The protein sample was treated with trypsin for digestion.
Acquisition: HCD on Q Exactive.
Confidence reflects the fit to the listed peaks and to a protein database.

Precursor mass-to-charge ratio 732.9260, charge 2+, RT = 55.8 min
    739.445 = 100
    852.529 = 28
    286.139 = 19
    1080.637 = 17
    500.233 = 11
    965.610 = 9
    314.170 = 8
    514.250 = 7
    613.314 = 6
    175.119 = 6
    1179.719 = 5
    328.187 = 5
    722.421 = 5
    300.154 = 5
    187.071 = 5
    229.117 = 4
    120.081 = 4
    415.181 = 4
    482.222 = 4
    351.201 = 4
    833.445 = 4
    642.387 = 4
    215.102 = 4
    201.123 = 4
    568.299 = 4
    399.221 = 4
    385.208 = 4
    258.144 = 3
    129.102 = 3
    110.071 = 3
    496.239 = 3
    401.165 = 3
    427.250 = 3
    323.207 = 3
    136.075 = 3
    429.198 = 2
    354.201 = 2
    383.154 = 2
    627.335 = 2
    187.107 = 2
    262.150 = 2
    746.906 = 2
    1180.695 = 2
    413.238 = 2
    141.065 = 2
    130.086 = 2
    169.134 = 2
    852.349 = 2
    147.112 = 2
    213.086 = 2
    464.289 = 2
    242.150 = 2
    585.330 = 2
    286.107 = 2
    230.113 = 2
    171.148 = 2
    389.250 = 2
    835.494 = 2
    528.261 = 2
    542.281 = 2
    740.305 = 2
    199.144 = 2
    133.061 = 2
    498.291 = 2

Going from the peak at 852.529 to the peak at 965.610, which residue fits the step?
Subtraction gives 113.081, which matches the residue mass of leucine or isoleucine (L/I) (113.084).

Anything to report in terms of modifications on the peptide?
The answer is no.

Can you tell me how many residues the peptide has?
Residues: 14.

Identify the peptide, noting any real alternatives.
ADVVDILPGPVITR (0.99)

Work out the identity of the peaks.
int VV-CO: 171.148
y1: 175.119
b2: 187.071
int DV-CO: 187.107
int VV: 199.144
int DI-CO: 201.123
int DV: 215.102
int DI: 229.117
a3: 258.144
b3: 286.139
int DVV: 314.170
int VDI: 328.187
int PGPV: 351.201
b4: 385.208
y3: 389.250
int VVDI: 427.250
int DVVD: 429.198
b5-H2O: 482.222
b5: 500.233
b6: 613.314
y6: 642.387
y7-NH3: 722.421
y7: 739.445
y8-NH3: 835.494
y8: 852.529
y9: 965.610
y10: 1080.637

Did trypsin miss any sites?
None.

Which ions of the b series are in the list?
b2, b3, b4, b5 and b6.